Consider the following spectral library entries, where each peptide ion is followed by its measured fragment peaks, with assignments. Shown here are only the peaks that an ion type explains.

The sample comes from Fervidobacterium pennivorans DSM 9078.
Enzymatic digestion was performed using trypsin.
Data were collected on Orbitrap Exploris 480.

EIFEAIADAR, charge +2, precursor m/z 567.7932
120.081 100 immonium F
175.119 14 y1
215.139 78 a2
225.122 6 b2-H2O
243.134 24 b2
246.156 67 y2
249.123 15 int. FE-CO
277.118 25 int. FE
348.156 13 int. FEA
361.184 5 y3
372.192 10 b3-H2O
432.219 22 y4
501.230 6 b4-H2O
545.304 23 y5
616.340 52 y6
727.374 6 y7-H2O
745.382 39 y7
892.450 58 y8
Conf.: 0.99

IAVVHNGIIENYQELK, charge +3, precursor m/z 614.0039
129.102 68 y1-H2O
136.075 85 immonium Y
147.112 50 y1
157.133 93 a2
185.128 100 b2
199.180 82 int. II-CO
227.175 61 int. II
237.134 23 int. VH
252.108 27 int. HN
260.196 30 y2
336.200 25 int. VVH
346.198 28 b7(2+)
371.230 26 y3-H2O
389.242 50 y3
500.271 26 y4-NH3
680.355 31 y5
691.388 99 b7
729.375 36 y12(2+)
794.405 68 y6
804.471 99 b8
905.437 27 y7-H2O
923.441 81 y7
1036.522 64 y8
1206.645 30 y10
1320.662 35 y11
Conf.: 0.99

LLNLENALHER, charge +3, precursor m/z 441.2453
175.118 32 y1
199.180 100 a2
227.175 34 b2
304.161 12 y2
425.710 12 y7-H2O(2+)
491.257 12 y8(2+)
554.301 24 y4
625.340 16 y5
739.380 56 y6
851.400 10 y7-NH3
868.425 66 y7
981.510 14 y8
Conf.: 0.99